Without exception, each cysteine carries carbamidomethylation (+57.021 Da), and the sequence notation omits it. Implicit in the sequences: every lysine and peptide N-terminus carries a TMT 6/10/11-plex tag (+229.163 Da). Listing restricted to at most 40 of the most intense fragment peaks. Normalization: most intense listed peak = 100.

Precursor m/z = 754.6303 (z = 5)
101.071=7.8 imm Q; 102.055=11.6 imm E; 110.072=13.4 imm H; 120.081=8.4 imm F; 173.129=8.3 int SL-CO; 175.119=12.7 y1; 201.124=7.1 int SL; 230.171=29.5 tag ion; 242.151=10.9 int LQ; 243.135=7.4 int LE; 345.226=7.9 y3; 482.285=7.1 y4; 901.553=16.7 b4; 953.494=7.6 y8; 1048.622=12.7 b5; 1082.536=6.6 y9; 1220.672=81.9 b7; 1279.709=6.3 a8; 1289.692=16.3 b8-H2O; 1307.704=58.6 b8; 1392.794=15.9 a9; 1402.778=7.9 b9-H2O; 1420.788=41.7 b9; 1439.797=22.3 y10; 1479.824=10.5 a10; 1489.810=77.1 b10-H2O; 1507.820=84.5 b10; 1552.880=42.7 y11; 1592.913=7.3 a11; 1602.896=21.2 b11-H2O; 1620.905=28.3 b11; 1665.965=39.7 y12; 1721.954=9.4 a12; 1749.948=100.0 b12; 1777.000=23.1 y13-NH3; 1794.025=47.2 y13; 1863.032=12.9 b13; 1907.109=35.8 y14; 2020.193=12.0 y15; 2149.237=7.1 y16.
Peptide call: ANKEFGDSLSLEILQIIKESQQQHGLR [high]
Modifications: only the fixed ones; Theoretical neutral mass: 3768.1143 Da; Share of listed intensity explained: 100%; Protein's organism: Homo sapiens; Neutral mass: 3768.115 Da; Stretches of unproven order: A1-E4, G6-D7, S20-Q23, G25-L26

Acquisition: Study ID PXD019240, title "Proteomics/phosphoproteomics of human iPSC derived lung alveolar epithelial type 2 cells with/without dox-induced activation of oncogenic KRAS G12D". The sample derives from Homo sapiens. Experimental condition: strain: iPSC line with NKX2-1 GFP and SFTPC tdTomato reporters; material: iPSC-derived alveolar epithelial type 2 cells; genotype: doxycycline-inducible KRAS G12D in AAVS1; extract: whole proteome; tmt mix: doxycycline vs vehicle. For digestion, trypsin was used. Data were collected on Q Exactive HF-X. Fragments with a clear isotope pattern were recalculated as singly charged ions.